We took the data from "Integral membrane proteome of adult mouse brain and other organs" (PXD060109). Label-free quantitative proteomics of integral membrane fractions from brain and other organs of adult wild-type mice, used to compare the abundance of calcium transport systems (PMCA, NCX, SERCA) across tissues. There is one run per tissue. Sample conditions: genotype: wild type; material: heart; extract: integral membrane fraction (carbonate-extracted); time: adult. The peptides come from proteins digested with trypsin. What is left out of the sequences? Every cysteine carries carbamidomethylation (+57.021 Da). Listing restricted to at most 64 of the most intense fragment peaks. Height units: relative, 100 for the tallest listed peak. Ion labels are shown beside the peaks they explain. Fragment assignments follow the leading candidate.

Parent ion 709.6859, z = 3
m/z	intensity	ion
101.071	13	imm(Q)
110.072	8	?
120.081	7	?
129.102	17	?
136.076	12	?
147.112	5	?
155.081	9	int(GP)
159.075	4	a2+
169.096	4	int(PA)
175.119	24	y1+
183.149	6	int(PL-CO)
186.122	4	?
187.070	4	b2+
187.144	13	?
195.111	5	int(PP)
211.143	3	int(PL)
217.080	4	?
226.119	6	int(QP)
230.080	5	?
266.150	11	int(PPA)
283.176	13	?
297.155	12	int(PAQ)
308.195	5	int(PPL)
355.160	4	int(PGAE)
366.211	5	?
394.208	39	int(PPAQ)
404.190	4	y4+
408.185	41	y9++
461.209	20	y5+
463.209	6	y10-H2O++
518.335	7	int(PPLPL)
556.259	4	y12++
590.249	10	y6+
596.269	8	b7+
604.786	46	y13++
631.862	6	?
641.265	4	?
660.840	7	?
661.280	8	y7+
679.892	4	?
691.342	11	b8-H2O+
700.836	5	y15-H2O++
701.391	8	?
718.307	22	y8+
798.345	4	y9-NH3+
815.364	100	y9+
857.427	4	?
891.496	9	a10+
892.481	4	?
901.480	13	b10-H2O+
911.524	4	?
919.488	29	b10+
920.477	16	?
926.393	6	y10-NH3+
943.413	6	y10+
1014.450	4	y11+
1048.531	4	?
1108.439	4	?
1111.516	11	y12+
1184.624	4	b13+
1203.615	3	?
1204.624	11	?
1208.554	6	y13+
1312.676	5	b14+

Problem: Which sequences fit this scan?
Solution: GEGTGPPLPLPPAQPGAEGGGDR, probability 99%

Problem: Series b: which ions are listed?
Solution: b2, b7, b10, b13 and b14.